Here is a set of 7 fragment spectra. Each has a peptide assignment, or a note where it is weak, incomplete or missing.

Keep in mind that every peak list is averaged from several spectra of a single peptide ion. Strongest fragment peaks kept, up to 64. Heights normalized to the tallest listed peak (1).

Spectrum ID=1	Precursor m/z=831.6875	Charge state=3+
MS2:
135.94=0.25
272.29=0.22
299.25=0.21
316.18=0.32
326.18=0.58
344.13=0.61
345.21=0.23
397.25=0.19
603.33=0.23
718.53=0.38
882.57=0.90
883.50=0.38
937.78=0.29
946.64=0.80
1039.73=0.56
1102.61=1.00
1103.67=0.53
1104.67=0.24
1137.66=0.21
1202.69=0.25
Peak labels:
  316.18 a3
  326.18 b3-H2O
  344.13 b3
  397.25 b4-H2O
  882.57 y16++
  946.64 y8
  1039.73 y18++
  1102.61 y10
  1103.67 y10 isotope
Candidates:
  EDVAWEEC(+57.02)SDAVGVAM(+15.99)HADVMR: very weak
  EDVAWEEC(+57.02)SDAVGVAMHADVM(+15.99)R: very weak

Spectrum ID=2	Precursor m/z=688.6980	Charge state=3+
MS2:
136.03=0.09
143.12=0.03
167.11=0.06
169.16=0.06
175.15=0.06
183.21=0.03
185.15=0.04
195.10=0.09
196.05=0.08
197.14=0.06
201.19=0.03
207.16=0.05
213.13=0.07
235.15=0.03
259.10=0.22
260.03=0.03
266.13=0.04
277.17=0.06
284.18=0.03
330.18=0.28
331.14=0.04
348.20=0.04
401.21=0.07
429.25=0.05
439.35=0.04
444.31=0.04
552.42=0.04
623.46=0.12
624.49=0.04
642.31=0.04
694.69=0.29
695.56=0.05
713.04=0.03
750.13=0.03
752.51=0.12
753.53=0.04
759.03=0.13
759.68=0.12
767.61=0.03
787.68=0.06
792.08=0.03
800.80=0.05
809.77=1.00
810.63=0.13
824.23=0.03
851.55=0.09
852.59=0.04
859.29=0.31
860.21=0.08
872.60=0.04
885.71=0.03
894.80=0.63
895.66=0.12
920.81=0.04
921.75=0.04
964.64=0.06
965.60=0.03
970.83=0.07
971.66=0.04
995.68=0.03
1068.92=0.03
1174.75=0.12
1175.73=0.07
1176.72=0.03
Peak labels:
  136.03 imm. Y
  175.15 y1
  259.10 b2-H2O
  277.17 b2
  330.18 b3-H2O
  348.20 b3
  429.25 b4-H2O
  439.35 y3
  552.42 y4
  623.46 y5
  624.49 y5 isotope
  694.69 y12++
  752.51 y6
  753.53 y6 isotope
  759.03 y13++
  809.77 y14++
  851.55 y7
  852.59 y7 isotope
  859.29 y15++
  894.80 y16++
  964.64 y8
  965.60 y8 isotope
  1174.75 y10
  1175.73 y10 isotope
Candidates:
  EM(+15.99)AVTEGRPILVEALTYR: very strong
Molecular formula: C90H150N24O29S; Share of listed intensity explained: 66%; Residues the ladder does not order: E1-M2, G7-R8, P9-I10, T16-Y17

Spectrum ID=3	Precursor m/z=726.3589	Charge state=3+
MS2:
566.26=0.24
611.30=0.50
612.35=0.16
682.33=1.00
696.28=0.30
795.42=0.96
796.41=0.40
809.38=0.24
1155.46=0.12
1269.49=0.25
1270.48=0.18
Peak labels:
  611.30 y5
  612.35 y5 isotope
  682.33 y6
  696.28 b6
  795.42 y7
  796.41 y7 isotope
  809.38 b7
  1155.46 b11
  1269.49 b12
  1270.48 b12 isotope
Candidates:
  DHPFAQLSGSDNIIAFTTSR: strong
Molecular formula: C95H145N27O32; Share of listed intensity explained: 94%; Residues the ladder does not order: D1-Q6, S8-D11, F16-R20

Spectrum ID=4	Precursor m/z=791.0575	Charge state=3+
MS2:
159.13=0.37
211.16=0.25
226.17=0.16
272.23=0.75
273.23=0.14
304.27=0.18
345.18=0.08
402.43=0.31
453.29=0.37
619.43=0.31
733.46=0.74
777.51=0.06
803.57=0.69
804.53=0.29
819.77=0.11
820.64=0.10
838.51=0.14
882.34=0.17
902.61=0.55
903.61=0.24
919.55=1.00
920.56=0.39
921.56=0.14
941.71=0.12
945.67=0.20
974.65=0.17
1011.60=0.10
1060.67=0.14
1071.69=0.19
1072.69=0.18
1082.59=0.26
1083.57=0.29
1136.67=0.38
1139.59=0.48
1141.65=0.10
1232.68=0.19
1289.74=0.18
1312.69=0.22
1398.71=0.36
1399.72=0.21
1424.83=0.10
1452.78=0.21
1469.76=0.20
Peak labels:
  159.13 imm. W
  211.16 b2-NH3
  272.23 y2
  304.27 b6++
  402.43 b8++
  453.29 b4
  619.43 y5
  733.46 y6
  803.57 b8
  804.53 b8 isotope
  819.77 b16++
  902.61 b9
  903.61 b9 isotope
  919.55 y7
  920.56 y7 isotope
  941.71 b18++
  945.67 a10
  1060.67 b11
  1082.59 y8
  1139.59 y9
  1141.65 y21-H2O++
  1232.68 b13
  1289.74 b14
  1398.71 y12
  1399.72 y12 isotope
  1424.83 a15
  1452.78 b15
  1469.76 y13
Candidates:
  ARPQPGPVVASGDGYWNEFAPR: very strong
Molecular formula: C107H155N31O31; Share of listed intensity explained: 79%; Residues the ladder does not order: A1-Q4, P5-G6, P7-V8, G12-D13, F19-A20, P21-R22

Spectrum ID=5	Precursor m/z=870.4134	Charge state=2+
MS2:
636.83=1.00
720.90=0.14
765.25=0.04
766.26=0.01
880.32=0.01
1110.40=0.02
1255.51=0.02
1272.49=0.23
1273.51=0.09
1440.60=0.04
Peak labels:
  636.83 y14++
  720.90 y16++
  765.25 y9
  766.26 y9 isotope
  1255.51 y14-NH3
  1272.49 y14
  1273.51 y14 isotope
  1440.60 y16
Candidates:
  AVEPAPPQANGSGSGSGEK: weak

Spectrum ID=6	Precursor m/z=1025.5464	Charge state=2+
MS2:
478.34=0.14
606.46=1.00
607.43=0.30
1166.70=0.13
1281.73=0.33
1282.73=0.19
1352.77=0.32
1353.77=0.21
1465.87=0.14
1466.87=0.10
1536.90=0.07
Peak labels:
  606.46 y6
  607.43 y6 isotope
  1166.70 y11
  1281.73 y12
  1282.73 y12 isotope
  1352.77 y13
  1353.77 y13 isotope
  1465.87 y14
  1466.87 y14 isotope
  1536.90 y15
Candidates:
  ELVATALAN(+0.98)GEFNLPPPPAK: strong
Molecular formula: C94H148N22O29; Share of listed intensity explained: 95%; Residues the ladder does not order: E1-T5, G10-L14, P15-K20

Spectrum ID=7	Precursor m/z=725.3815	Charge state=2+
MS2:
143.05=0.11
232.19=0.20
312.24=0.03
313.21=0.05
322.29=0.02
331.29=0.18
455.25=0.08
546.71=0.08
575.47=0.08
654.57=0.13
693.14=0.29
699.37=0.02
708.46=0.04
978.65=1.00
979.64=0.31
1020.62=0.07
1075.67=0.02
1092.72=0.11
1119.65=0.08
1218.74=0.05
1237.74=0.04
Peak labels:
  143.05 b2
  232.19 y2
  313.21 y3-H2O
  331.29 y3
  455.25 b6-NH3
  546.71 y10++
  575.47 y11++
  654.57 y13++
  978.65 y9
  979.64 y9 isotope
  1020.62 b11
  1075.67 y10-NH3
  1092.72 y10
  1119.65 b12
Candidates:
  AAASGNPQSHVVVGR: very strong
Molecular formula: C60H100N22O20; Share of listed intensity explained: 84%; Residues the ladder does not order: A3-S4, P7-V11, G14-R15

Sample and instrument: The sample comes from Zea mays. Fragmentation technique: HCD. Fragments were measured at unit resolution, so match them within 0.5 m/z.